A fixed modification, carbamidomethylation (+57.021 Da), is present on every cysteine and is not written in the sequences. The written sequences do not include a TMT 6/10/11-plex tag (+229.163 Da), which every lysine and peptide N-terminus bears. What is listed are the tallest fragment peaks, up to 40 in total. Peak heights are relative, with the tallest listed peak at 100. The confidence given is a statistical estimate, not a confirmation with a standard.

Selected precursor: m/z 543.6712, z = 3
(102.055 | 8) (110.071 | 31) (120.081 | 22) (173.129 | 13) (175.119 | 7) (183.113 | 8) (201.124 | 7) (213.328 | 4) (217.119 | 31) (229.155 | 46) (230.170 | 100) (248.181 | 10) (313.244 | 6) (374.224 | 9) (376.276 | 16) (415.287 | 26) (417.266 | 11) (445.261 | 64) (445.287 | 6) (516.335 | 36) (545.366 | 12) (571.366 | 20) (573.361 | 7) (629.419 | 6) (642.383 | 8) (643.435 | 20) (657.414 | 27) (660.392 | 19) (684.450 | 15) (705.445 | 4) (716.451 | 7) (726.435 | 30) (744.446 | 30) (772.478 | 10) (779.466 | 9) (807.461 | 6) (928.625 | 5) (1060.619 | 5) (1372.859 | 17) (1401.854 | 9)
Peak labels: {"230.170": "tag ion", "445.261": "b3", "229.155": "y2", "726.435": "b6-H2O", "744.446": "b6", "657.414": "b5", "643.435": "y4", "417.266": "a3", "772.478": "y5", "374.224": "b2", "102.055": "Imm-E", "716.451": "a6", "629.419": "a5"}
Leading candidate: GSAVISLEGKPL
Posterior probability: 0.99
Modifications: only the fixed ones
Calculated monoisotopic mass: 1627.9915 Da
Backbone bonds with an ion: 7 of 11
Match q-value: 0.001
Protein match: Cofilin-1 (CFL1, P23528)
Residues: 155-166
Protein's organism: Homo sapiens
Precursor neutral mass: 1627.992 Da
Specificity: one end was not made by the enzyme

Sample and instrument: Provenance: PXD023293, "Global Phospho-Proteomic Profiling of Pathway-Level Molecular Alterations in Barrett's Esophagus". The origin of the sample is Homo sapiens. Experimental condition: material: esophageal biopsy; multiplexed: Barrett's esophagus, paired adjacent normal and non-Barrett's control biopsies. The digestion used trypsin. The instrument used was Q Exactive HF-X. Fragment m/z values are singly charged equivalents where a charge could be assigned, and as recorded otherwise.